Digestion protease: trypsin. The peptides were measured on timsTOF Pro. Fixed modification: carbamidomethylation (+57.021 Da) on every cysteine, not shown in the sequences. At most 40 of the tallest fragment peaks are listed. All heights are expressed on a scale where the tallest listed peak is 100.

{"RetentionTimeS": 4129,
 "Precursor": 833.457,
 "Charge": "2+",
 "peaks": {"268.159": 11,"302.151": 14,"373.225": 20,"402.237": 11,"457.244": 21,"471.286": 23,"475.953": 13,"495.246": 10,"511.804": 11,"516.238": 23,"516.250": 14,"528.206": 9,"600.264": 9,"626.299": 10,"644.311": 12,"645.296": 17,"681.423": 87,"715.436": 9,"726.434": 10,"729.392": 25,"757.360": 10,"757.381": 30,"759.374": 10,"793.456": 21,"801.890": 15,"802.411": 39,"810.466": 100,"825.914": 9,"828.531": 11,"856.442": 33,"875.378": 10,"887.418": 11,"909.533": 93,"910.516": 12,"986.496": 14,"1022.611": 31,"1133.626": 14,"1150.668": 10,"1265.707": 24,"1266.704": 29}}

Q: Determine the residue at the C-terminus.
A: Lysine (K).

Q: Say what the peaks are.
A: y5 at 471.286; y7 at 681.423; y8 at 810.466; y9 at 909.533; y10 at 1022.611; y10^2 at 511.804; y11 at 1150.668; y12 at 1265.707; b3 at 302.151; b5 at 516.250; b6 at 644.311; b7 at 757.381; b8 at 856.442; y8-NH3 at 793.456; y11-NH3 at 1133.626; b6-H2O at 626.299; a7 at 729.392; y12 isotope at 1266.704

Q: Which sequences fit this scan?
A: MGLVDQLVEPLGPGLK
Confidence in the match: secure

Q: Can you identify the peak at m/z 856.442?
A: The peak at m/z 856.442 comes from b8, that is, the first 8 residues (MGLVDQLV), charge 1+.